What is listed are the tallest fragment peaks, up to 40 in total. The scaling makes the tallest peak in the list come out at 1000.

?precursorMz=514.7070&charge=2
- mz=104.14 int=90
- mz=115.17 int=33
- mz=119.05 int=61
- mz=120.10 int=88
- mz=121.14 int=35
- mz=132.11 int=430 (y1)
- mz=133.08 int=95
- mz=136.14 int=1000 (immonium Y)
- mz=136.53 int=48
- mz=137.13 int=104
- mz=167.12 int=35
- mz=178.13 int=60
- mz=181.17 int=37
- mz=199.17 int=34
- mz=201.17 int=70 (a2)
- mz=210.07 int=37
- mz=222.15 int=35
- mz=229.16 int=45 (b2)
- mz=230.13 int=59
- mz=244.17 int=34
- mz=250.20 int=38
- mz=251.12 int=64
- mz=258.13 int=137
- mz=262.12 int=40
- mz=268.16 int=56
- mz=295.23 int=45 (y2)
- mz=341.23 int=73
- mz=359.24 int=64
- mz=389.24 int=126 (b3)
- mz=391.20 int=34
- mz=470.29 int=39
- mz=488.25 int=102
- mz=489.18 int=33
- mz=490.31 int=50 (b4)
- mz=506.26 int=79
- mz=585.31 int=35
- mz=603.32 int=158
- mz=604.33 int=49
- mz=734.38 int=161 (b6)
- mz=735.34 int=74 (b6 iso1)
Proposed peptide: MPC[Carbamidomethyl]TEDYL, 98%
Theoretical neutral mass: 1027.3991 Da | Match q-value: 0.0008

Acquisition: enzyme=trypsin. Ion dissociation was performed by HCD. Fragment masses are of low resolution, good to about 0.5 m/z.